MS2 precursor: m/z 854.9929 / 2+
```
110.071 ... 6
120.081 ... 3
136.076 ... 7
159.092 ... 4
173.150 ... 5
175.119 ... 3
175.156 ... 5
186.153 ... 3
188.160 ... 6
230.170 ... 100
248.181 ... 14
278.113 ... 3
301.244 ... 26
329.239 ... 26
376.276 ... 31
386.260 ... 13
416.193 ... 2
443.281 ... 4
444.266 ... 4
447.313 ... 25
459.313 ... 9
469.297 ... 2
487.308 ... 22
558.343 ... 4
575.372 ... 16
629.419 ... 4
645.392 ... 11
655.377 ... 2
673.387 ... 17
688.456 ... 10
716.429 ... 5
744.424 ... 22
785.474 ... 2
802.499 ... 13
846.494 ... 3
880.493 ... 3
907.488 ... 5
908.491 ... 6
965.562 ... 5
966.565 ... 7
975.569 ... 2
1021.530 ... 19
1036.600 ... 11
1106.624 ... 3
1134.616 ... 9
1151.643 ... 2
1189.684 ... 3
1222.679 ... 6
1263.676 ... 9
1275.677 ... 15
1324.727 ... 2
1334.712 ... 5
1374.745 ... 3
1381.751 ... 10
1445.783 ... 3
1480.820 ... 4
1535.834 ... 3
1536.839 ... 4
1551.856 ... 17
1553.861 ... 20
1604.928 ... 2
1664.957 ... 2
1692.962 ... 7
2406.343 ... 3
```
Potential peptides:
* (+229.16)-VGTWAYNLQAK(+229.16) | firm, 99%
Modified residues: a TMT 6/10/11-plex tag on the N-terminus and a TMT 6/10/11-plex tag on K11
Elemental formula: C74[13C]8H127N17[15N]2O20
Theoretical neutral mass: 1707.9714 Da
Mass error: -0.1 ppm
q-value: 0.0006
Organism: Homo sapiens
Measured neutral mass: 1707.971 Da
Order not shown by the fragments: none
Matched peaks:
* 136.08 = imm Y
* 159.09 = imm W
* 230.17 = cleaved tag
* 278.11 = internal-YN
* 301.24 = a1
* 329.24 = b1
* 376.28 = y1
* 386.26 = b2
* 416.19 = internal-GTWA
* 447.31 = y2
* 459.31 = a3
* 469.30 = b3-H2O
* 487.31 = b3
* 558.34 = y3-NH3
* 575.37 = y3
* 645.39 = a4
* 655.38 = b4-H2O
* 673.39 = b4
* 688.46 = y4
* 716.43 = a5
* 744.42 = b5
* 785.47 = y5-NH3
* 802.50 = y5
* 907.49 = b6
* 965.56 = y6
* 1021.53 = b7
* 1036.60 = y7
* 1106.62 = a8
* 1134.62 = b8
* 1222.68 = y8

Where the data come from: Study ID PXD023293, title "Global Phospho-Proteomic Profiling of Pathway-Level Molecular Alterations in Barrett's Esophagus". Sample from Homo sapiens. Conditions of this sample: material: esophageal biopsy; multiplexed: Barrett's esophagus, paired adjacent normal and non-Barrett's control biopsies. The protease used was trypsin. MS used: Q Exactive HF-X. Note that fragments of known charge are reported as if singly charged.